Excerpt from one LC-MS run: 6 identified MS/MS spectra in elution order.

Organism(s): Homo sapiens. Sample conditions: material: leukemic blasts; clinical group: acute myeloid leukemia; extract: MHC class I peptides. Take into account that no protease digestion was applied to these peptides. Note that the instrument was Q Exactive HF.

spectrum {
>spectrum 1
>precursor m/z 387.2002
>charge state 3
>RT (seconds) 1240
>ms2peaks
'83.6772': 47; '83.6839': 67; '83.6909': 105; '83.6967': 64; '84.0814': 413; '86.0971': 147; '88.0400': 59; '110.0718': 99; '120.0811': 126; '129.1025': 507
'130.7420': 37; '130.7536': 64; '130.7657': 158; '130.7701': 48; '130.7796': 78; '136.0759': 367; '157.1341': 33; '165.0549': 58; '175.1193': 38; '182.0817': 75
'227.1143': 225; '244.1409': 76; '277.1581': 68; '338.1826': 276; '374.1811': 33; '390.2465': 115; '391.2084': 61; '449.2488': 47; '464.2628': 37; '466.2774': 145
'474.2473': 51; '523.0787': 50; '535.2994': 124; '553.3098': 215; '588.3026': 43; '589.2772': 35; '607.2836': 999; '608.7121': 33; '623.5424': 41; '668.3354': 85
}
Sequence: SRFTDSKRY
Certainty: 99%
PTMs: none | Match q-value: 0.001 | Stretches of unproven order: S1-R2
Explained peaks: [(182.0817, "y1"), (338.1826, "y2"), (466.2774, "y3"), (553.3098, "y4"), (277.1581, "y4^2"), (668.3354, "y5"), (244.1409, "b2"), (391.2084, "b3"), (607.2836, "b5"), (449.2488, "y3-NH3"), (535.2994, "y4-H2O"), (227.1143, "b2-NH3"), (374.1811, "b3-NH3"), (474.2473, "b4-H2O"), (589.2772, "b5-H2O"), (84.0814, "immonium K-NH3"), (88.0400, "immonium D"), (120.0811, "immonium F"), (136.0759, "immonium Y")]

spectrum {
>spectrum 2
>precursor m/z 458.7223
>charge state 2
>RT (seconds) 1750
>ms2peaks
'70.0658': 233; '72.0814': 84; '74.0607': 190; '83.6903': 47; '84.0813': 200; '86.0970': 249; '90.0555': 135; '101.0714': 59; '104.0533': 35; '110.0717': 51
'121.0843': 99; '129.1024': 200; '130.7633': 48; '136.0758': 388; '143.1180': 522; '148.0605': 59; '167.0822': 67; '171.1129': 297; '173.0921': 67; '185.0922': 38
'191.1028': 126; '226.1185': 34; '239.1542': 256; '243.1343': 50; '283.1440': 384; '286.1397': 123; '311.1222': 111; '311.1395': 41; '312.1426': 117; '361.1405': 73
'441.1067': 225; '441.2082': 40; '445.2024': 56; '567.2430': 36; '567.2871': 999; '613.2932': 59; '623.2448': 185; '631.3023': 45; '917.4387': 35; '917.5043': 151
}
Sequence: GLDPAGSQTA
Certainty: 90%
PTMs: none | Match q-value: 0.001 | Stretches of unproven order: G1-L2, P4-Q8
Explained peaks: [(90.0555, "y1"), (191.1028, "y2"), (631.3023, "y7"), (171.1129, "b2"), (286.1397, "b3"), (173.0921, "y2-H2O"), (445.2024, "y5-H2O"), (613.2932, "y7-H2O"), (143.1180, "a2"), (226.1185, "int PAG"), (441.2082, "int PAGSQ"), (70.0658, "immonium P"), (74.0607, "immonium T"), (86.0970, "immonium L/I"), (101.0714, "immonium Q")]

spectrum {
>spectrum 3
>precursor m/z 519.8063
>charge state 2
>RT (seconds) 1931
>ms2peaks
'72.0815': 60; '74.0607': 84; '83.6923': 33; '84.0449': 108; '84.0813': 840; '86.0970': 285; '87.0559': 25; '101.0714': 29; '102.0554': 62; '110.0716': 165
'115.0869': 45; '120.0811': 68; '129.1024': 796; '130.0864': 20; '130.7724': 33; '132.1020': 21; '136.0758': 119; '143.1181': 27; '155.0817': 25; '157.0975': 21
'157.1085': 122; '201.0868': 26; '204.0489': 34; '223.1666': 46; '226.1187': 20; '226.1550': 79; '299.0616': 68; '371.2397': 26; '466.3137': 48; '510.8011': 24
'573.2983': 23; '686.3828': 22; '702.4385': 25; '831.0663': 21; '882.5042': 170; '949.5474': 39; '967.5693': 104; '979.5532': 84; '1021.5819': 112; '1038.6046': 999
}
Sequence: RPVLPRTEA
Certainty: 90%
PTMs: none | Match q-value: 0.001 | Stretches of unproven order: P2-V3, P5-A9
Explained peaks: [(573.2983, "y5"), (686.3828, "y6"), (882.5042, "y8"), (466.3137, "b4"), (201.0868, "y2-H2O"), (702.4385, "b6-NH3"), (510.8011, "precursor-H2O^2"), (1038.6046, "precursor"), (72.0815, "immonium V"), (74.0607, "immonium T"), (84.0449, "immonium E-H2O"), (86.0970, "immonium L/I"), (102.0554, "immonium E")]

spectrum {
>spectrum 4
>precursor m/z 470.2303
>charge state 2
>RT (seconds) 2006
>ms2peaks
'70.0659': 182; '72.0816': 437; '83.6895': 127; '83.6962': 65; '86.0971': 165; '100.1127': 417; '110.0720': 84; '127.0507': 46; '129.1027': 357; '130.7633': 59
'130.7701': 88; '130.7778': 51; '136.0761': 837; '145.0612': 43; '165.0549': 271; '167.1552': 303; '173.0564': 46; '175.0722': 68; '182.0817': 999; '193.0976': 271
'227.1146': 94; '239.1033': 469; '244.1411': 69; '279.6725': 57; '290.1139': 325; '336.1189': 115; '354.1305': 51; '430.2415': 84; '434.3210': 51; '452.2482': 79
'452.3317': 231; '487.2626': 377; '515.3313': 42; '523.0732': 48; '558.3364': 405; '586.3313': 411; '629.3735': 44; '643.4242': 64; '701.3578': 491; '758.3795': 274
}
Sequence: SRVSGVDGY
Certainty: 99%
PTMs: none | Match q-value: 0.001 | Stretches of unproven order: S1-R2, V3-S4
Explained peaks: [(182.0817, "y1"), (239.1033, "y2"), (354.1305, "y3"), (244.1411, "b2"), (430.2415, "b4"), (487.2626, "b5"), (586.3313, "b6"), (701.3578, "b7"), (758.3795, "b8"), (336.1189, "y3-H2O"), (227.1146, "b2-NH3"), (558.3364, "a6"), (127.0507, "int SG-H2O"), (145.0612, "int SG"), (173.0564, "int DG"), (72.0816, "immonium V"), (136.0761, "immonium Y")]

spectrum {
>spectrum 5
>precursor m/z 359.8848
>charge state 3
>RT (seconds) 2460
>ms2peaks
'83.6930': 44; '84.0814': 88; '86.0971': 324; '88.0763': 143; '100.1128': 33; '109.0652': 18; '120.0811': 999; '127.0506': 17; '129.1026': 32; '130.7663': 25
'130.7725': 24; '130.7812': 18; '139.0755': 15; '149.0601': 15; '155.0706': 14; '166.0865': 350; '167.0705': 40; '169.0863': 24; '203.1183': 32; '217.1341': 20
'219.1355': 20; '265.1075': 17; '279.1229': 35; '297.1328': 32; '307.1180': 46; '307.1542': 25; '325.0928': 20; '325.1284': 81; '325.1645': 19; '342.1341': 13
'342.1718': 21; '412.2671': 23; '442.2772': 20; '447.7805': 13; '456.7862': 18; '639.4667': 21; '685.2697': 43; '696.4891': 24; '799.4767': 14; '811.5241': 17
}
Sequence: KRKIIGDTF
Certainty: 95%
PTMs: none | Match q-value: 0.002 | Stretches of unproven order: K1-I5
Explained peaks: [(166.0865, "y1"), (639.4667, "b5"), (696.4891, "b6"), (811.5241, "b7"), (456.7862, "b8^2"), (447.7805, "b8-H2O^2"), (84.0814, "immonium K-NH3"), (86.0971, "immonium L/I"), (120.0811, "immonium F")]

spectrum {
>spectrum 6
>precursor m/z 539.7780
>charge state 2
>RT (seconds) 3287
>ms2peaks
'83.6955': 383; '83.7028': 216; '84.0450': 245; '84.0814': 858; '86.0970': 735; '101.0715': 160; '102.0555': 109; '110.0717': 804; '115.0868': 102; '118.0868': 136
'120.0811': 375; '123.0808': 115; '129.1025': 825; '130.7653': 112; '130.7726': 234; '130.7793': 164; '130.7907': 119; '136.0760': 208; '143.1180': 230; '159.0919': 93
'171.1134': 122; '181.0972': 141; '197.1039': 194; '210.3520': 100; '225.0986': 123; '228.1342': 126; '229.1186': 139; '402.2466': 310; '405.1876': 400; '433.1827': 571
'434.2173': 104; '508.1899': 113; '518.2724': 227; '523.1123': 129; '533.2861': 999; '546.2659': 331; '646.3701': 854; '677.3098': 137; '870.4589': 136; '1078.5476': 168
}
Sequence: (-17.03)-QPSHLMRQV
Certainty: 99%
PTMs: cyclisation to pyroglutamate on the N-terminus | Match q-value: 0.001 | Stretches of unproven order: Q1-P2, S3-H4, R7-Q8
Explained peaks: [(118.0868, "y1"), (402.2466, "y3"), (533.2861, "y4"), (646.3701, "y5"), (870.4589, "y7"), (433.1827, "b4"), (546.2659, "b5"), (677.3098, "b6"), (228.1342, "y2-H2O"), (229.1186, "y2-NH3"), (84.0450, "a1"), (181.0972, "a2"), (405.1876, "a4"), (518.2724, "a5"), (1078.5476, "precursor"), (197.1039, "int SH-CO"), (225.0986, "int SH"), (86.0970, "immonium L/I"), (101.0715, "immonium Q"), (110.0717, "immonium H")]